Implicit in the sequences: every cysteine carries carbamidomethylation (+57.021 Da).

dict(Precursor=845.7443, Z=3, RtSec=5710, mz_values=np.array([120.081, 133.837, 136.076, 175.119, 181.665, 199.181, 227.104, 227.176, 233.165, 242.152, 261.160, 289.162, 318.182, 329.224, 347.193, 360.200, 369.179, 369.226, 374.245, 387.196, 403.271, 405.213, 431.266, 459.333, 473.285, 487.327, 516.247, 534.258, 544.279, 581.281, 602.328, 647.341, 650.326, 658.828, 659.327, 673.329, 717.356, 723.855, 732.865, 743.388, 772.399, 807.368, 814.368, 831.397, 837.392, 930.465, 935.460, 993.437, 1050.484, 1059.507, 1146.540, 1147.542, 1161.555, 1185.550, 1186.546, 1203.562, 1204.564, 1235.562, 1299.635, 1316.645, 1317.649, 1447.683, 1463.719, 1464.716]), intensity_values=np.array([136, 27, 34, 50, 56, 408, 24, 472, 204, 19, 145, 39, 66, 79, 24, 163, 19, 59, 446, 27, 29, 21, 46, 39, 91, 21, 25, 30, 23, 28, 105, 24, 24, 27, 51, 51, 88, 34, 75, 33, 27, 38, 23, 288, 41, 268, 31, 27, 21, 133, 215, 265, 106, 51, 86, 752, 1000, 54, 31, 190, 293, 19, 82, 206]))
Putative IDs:
1. WVAEQLAEVGYQPEYVESGAPGR (confidence 90%)
PTMs: none
Share of listed intensity explained: 5%
From protein: Conserved protein (dapE2, L7N684)
Residues: 45-67
Protein's organism: Mycobacterium tuberculosis
Neutral mass: 2534.211 Da
Order not fixed by the main ion series: W1-Q12, P13-E14, S18-G22
Assigned peaks: 175.119 = y1, 544.279 = y6, 673.329 = y7, 772.399 = y8, 935.460 = y9, 1161.555 = y11, 581.281 = y11^2, 136.076 = Imm-Y
Another precursor seems to contribute: IIFLGSEVNDEIANR, 2+, precursor 845.44. Ions: 227.176 = b2, 289.162 = y2, 360.200 = y3, 374.245 = b3, 473.285 = y4, 487.327 = b4, 602.328 = y5, 717.356 = y6, 831.397 = y7, 930.465 = y8, 1059.507 = y9, 1146.540 = y10, 1203.562 = y11, 1316.645 = y12, 1463.719 = y13

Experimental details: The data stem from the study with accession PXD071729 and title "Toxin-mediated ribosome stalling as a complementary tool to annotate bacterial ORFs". The biological source of the sample is Mycobacterium tuberculosis H37Rv. Digestion enzyme: trypsin. Mass spectrometer: Orbitrap Eclipse.